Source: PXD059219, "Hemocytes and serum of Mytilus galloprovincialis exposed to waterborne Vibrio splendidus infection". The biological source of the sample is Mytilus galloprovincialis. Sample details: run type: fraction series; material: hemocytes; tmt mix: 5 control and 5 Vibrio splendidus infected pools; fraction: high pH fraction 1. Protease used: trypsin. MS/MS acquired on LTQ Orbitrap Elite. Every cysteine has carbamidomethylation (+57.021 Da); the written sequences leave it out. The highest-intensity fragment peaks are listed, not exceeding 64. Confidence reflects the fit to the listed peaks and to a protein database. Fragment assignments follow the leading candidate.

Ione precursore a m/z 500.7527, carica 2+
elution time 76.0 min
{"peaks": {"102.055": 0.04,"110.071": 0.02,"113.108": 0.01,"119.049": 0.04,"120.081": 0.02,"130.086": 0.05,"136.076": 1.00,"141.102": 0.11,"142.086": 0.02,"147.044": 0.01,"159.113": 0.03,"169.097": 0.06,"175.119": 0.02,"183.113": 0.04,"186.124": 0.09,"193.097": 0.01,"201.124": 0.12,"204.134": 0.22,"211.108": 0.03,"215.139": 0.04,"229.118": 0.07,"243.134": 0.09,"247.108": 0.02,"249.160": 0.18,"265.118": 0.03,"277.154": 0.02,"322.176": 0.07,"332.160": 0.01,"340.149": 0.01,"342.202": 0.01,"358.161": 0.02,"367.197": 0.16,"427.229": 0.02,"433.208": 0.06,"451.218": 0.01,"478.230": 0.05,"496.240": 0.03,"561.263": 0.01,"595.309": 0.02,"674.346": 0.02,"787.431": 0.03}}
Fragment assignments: -
Candidate peptides: unknown